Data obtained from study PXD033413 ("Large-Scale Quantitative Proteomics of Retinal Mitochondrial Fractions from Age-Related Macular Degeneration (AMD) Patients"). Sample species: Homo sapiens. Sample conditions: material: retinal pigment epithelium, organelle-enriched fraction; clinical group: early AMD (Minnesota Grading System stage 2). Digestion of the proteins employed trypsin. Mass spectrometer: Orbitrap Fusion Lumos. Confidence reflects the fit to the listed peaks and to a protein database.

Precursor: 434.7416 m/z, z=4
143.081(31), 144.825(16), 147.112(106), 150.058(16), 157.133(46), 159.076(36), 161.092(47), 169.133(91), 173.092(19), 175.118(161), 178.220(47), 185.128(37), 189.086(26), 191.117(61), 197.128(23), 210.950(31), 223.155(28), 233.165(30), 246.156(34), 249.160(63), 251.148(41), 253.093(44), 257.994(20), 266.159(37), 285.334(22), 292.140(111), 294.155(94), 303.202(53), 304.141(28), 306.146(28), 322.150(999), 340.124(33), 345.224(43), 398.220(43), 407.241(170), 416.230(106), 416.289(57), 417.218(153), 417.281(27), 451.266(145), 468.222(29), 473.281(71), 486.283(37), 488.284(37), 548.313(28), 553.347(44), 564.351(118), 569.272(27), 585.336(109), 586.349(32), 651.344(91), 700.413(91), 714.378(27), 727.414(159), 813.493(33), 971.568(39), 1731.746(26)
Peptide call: TSDHKPVSALFHIGVK - 90%
Error: -2.5 ppm
Backbone bonds with an ion: 9 of 15
Observed mass: 1734.937 Da
Order not fixed by the main ion series: T1-S2, D3-K5, P6-V7, S8-A9, G14-V15
Annotation:
  147.112 y1 +K
  303.202 y3 +GV
  416.289 y4 +I
  553.347 y5 +H
  700.413 y6 +F
  813.493 y7 +L
  971.568 y9 +SA
  486.283 y9 2+
  189.086 b2 +TS
  569.272 b5 +DHK
  161.092 a2